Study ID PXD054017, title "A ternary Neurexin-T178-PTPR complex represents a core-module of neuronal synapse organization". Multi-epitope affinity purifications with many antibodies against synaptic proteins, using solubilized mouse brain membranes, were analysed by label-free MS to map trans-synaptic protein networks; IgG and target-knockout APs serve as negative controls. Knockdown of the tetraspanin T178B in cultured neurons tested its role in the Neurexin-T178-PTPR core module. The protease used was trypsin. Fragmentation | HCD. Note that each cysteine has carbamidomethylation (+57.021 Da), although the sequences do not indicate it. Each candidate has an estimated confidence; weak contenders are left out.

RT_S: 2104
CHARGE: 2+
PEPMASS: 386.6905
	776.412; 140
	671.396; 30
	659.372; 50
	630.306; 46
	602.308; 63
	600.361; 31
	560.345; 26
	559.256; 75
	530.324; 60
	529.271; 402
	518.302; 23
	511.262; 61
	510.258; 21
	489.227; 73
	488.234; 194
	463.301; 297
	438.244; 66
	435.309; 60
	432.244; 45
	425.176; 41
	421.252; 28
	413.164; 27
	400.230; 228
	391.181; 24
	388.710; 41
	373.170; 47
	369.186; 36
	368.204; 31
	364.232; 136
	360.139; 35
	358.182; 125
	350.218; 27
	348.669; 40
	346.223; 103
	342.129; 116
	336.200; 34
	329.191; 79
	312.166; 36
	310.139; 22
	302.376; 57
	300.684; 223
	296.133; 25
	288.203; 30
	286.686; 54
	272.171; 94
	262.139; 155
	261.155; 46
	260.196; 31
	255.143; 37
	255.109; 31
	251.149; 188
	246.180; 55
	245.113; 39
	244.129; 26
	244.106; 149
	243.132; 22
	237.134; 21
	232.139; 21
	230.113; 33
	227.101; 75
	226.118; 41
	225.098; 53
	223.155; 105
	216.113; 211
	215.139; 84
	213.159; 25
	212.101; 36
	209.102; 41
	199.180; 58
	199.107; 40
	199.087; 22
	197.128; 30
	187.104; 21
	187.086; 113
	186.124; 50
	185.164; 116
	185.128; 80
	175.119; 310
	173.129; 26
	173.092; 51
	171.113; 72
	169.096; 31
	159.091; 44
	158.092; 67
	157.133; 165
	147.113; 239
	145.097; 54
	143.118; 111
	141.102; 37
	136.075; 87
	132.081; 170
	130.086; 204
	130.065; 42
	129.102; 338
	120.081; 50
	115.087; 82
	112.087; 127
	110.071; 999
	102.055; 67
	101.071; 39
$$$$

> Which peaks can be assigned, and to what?
175.119 is y1 | 272.171 is y2 | 329.191 is y3 | 400.230 is y4 | 529.271 is y5 | 358.182 is y6++ | 244.106 is b2 | 158.092 is y1-NH3 | 255.143 is y2-NH3 | 312.166 is y3-NH3 | 511.262 is y5-H2O | 216.113 is a2 | 226.118 is internal AGP | 102.055 is immonium E | 112.087 is immonium R-NH3 | 159.091 is immonium W | 245.113 is b2 13C

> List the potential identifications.
GWEAGPR (99%)

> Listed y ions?
y1, y2, y3, y4, y5 and y6.

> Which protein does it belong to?
5E5 antigen (Q63003, Rattus norvegicus), residues 416 to 422 (shared; other genes: 3).

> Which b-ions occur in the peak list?
b2.